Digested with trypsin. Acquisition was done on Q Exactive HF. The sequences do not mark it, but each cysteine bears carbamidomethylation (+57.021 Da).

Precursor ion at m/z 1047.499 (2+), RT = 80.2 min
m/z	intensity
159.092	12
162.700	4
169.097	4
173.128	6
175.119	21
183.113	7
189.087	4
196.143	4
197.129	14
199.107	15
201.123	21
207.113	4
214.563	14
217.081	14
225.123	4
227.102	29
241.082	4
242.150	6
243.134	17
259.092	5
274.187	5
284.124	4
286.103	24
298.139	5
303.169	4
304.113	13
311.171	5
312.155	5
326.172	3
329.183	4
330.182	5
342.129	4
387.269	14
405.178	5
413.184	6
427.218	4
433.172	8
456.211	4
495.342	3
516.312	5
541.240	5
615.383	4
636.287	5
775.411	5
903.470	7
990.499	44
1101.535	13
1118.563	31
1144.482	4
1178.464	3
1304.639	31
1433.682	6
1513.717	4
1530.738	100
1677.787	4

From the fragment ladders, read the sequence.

Converting the precursor at m/z 1047.499 (2+) to neutral mass gives 2092.983 Da.

y ladder as read from the C-terminus, with water plus a proton (19.018) as the base:
y1 175.119: +156.101 = R
y2 274.187: +99.068 = V
y3 387.269: +113.082 = L/I
y4 516.312: +129.043 = E
y5 615.383: +99.071 = V
y6 775.411: +160.028 = C(+57.02)
y7 903.470: +128.059 = Q
y8 990.499: +87.029 = S
y9 1118.563: +128.064 = Q
y10 1304.639: +186.076 = W
y11 1433.682: +129.043 = E
y12 1530.738: +97.056 = P
y13 1677.787: +147.049 = F
Last y ion to MH+: 416.20 = an unresolved gap

These singly charged ions give only part of the sequence: [gap 416.20]FPEWQSQCVELVR. I and L are not distinguished.

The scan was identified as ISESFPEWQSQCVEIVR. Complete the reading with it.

416.20: ISES, 416.191 by calculation
Total: 2092.989 Da calculated, 2092.983 Da from the precursor.

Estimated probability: 99%
Identified fragments:
175.119 → y1
274.187 → y2
387.269 → y3
516.312 → y4
615.383 → y5
775.411 → y6
903.470 → y7
990.499 → y8
1118.563 → y9
1304.639 → y10
1433.682 → y11
1530.738 → y12
1677.787 → y13
201.123 → b2
1101.535 → y9-NH3
1513.717 → y12-NH3
183.113 → b2-H2O
312.155 → b3-H2O
173.128 → a2
189.087 → SE-CO internal
199.107 → PE-CO internal
217.081 → SE internal
225.123 → EI-H2O internal
227.102 → PE internal
243.134 → EI internal
286.103 → SES-H2O internal
304.113 → SES internal
413.184 → PEW internal
541.240 → PEWQ internal
159.092 → immonium W